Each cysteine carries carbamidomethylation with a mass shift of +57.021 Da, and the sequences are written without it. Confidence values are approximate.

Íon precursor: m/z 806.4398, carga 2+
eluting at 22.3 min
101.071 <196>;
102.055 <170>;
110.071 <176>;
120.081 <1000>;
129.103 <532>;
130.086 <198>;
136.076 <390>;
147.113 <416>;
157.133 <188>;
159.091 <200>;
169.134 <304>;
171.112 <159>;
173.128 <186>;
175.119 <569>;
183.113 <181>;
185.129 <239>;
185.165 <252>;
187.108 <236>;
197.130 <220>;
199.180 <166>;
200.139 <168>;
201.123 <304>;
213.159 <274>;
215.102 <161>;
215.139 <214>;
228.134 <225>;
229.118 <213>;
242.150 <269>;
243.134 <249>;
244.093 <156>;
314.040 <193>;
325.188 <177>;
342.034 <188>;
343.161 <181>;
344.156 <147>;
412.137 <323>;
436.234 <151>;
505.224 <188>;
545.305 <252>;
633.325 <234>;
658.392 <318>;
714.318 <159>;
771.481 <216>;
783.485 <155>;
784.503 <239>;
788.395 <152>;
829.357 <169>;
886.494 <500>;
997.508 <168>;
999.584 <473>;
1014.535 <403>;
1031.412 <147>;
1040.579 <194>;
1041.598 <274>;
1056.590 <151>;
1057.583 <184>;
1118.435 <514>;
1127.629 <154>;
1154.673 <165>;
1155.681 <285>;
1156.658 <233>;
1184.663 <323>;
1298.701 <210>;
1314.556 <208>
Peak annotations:
* 101.07 = Q immonium
* 102.06 = E immonium
* 157.13 = a2
* 175.12 = y1
* 185.13 = b2
* 545.31 = y4
* 658.39 = y5
* 771.48 = y6
* 886.49 = y7
* 999.58 = y8
* 1127.63 = y9
* 1184.66 = y10
* 1298.70 = y11
Possible identities:
1. LAENGQLDILQLER (prob. 99%)
PTMs: none
Calculated mass: 1610.8628 Da
Matched intensity: 23%
Backbone bonds with an ion: 10 of 13
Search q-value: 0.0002
Source protein: LysM domain-containing protein (VC_2567, Q9KP12)
Protein positions: 158-171
Taxon: Vibrio cholerae
Residues the ladder does not order: L1-A2, Q11-E13

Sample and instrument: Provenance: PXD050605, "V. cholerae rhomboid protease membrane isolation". The origin of the sample is Vibrio cholerae O1 biovar El Tor str. N16961. Conditions of this sample: strain: N16961; material: membrane fraction; fraction: gel band 10. The digesting enzyme was trypsin. Instrument used: Orbitrap Fusion Lumos.